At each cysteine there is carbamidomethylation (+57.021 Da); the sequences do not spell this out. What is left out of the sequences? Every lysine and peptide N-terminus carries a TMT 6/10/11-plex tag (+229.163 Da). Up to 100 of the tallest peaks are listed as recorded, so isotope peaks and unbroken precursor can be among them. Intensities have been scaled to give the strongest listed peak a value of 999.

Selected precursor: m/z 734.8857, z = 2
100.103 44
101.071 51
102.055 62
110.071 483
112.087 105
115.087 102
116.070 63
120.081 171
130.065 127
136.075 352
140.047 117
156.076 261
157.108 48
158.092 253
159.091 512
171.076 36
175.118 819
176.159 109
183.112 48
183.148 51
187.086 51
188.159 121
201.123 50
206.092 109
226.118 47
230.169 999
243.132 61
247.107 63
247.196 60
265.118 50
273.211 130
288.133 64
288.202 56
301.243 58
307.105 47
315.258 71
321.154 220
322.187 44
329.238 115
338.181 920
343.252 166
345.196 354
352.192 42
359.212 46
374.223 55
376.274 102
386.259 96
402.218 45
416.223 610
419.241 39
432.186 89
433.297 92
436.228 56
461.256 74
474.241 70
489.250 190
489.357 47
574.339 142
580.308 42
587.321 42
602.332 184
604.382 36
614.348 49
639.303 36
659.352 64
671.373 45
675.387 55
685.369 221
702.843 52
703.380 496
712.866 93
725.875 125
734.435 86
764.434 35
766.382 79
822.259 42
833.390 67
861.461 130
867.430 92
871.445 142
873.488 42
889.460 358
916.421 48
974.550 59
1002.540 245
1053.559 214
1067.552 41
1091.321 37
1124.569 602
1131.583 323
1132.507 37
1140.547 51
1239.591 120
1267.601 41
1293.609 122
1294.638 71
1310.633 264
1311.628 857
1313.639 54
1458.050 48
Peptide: DGSITWLEYR (99%)
Mods: only the fixed ones; Elemental formula: C64[13C]4H102N15[15N]O20; Organism: Nematostella vectensis; Observed mass: 1467.757 Da; Order not fixed by the main ion series: none
Annotated peaks: y1 175.12; y2 338.18; y4 580.31; y5 766.38; y6 867.43; y8 1067.55; y9 1124.57; b1 345.20; b2 402.22; b3 489.25; b4 602.33; b5 703.38; b6 889.46; b7 1002.54; b8 1131.58; b9 1294.64; y1-H2O 157.11; y1-NH3 158.09; y2-NH3 321.15; b5-H2O 685.37; b6-H2O 871.45; a2 374.22; a3 461.26; a4 574.34; a5 675.39; a6 861.46; a7 974.55; precursor-H2O++ 725.88; int SI-H2O 183.11; int SI 201.12; int LE 243.13; int TW 288.13; E immonium 102.06; R-NH3 immonium 112.09; Y immonium 136.08; W immonium 159.09; cleaved tag 230.17

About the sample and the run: Sample source (organism): Nematostella vectensis. Conditions of this sample: material: decellularized mesoglea (extracellular matrix). Peptides were generated by digestion with trypsin. Recorded on Q Exactive.